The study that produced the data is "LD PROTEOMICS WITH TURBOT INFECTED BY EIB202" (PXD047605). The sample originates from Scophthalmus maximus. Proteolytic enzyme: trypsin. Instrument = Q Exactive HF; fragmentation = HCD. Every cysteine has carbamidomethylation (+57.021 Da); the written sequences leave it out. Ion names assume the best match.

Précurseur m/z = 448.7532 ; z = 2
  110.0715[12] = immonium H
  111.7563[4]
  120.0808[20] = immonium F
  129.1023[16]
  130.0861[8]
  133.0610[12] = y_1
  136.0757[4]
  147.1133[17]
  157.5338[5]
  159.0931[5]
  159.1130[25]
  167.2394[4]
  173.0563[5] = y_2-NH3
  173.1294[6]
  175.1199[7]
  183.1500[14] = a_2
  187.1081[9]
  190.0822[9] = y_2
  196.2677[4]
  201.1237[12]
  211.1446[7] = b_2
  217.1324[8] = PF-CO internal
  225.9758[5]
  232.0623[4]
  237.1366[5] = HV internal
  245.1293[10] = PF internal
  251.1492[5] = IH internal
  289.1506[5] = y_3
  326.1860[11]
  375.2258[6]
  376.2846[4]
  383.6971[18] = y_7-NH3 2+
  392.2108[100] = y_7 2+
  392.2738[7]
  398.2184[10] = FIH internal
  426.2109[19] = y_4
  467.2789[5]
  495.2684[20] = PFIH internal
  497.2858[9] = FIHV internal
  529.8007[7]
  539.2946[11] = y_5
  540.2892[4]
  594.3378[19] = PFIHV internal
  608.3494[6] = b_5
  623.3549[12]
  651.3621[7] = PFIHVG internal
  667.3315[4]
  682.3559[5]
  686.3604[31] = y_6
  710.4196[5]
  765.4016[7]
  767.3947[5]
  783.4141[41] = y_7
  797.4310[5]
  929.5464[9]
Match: IPFIHVGN
Match confidence: 99%
Elemental formula: C43H65N11O10 | Intensity explained: 64% | Cleavages seen: 7 of 7 | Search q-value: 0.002 | Measured neutral mass: 895.492 Da | Specificity: one end was not made by the enzyme | Order not shown by the fragments: none